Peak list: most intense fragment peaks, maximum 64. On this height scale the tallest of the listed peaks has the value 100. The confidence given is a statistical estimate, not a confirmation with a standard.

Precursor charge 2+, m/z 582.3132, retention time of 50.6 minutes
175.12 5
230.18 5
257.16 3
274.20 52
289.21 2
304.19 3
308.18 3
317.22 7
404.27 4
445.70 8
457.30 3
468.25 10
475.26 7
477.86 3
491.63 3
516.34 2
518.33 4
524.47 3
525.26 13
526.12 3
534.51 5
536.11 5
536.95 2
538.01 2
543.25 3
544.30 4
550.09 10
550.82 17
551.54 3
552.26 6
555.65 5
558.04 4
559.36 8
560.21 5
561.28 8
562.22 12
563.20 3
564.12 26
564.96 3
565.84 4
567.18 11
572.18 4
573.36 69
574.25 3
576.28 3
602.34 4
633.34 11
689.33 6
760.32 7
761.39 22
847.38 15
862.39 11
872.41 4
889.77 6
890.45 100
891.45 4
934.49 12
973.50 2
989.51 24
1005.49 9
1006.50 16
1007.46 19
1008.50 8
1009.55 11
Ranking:
1. [+229.1629]-SSASAQEVR | high
Elemental formula: C44[13C]4H83N14[15N]O18
Calculated mass: 1162.6145 Da
Cleavages seen: 8 of 8
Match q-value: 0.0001
Measured neutral mass: 1162.612 Da
Fragment ions:
175.12	y1
274.20	y2
289.21	a1
317.22	b1
404.27	b2
457.30	b3-H2O
475.26	b3
544.30	b4-H2O
562.22	b4
563.20	b4 isotope
573.36	parent-H2O²⁺
602.34	y5
633.34	b5
689.33	y6
760.32	y7
761.39	b6
847.38	y8
872.41	b7-H2O
890.45	b7
891.45	b7 isotope
989.51	b8

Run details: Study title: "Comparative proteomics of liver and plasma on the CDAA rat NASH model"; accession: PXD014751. Sample species: Rattus norvegicus. The sample: strain: Han Wistar (RjHan:WI); time: 12 weeks on diet; diet: CDAA and CSAA animals mixed in one TMT plex. Digest: trypsin. Instrument and fragmentation method: Orbitrap Fusion Lumos, CID. Low-resolution MS/MS; allow 0.5 m/z on fragment masses.